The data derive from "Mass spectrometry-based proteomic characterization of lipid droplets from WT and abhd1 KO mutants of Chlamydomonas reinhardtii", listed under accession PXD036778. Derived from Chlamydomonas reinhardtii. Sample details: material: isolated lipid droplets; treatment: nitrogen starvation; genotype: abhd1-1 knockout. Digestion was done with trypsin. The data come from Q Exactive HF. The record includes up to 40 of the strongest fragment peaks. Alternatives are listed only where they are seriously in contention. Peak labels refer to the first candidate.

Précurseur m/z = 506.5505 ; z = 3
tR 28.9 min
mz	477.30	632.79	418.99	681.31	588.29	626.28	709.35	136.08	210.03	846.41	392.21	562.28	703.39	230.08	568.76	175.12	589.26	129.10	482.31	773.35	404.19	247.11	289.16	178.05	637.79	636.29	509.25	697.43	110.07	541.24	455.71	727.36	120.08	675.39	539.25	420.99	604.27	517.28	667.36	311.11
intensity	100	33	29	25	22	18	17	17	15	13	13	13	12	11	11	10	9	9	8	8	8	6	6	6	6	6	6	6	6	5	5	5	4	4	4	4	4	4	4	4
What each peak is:
626.28 → y6
709.35 → y7-CH4SO
136.08 → immonium Y
846.41 → y8-CH4SO
562.28 → y6-CH4SO
568.76 → y10++
129.10 → y1-H2O
773.35 → y7
247.11 → b2-CH4SO
110.07 → immonium H
455.71 → y8++
120.08 → immonium F
539.25 → y5
604.27 → y11++
311.11 → b2
Peptide matches:
1) YM(+15.99)APEHFSGTM(+15.99)SK (prob. 99%)
Modifications: oxidation on M2 and oxidation on M11 | Formula: C65H96N16O22S2 | Calculated mass: 1516.6327 Da | Matched intensity: 28% | Cleavages seen: 6 of 12 | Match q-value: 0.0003 | Protein match: Protein kinase domain-containing protein (CHLRE_13g566450v5, A0A2K3CZC6)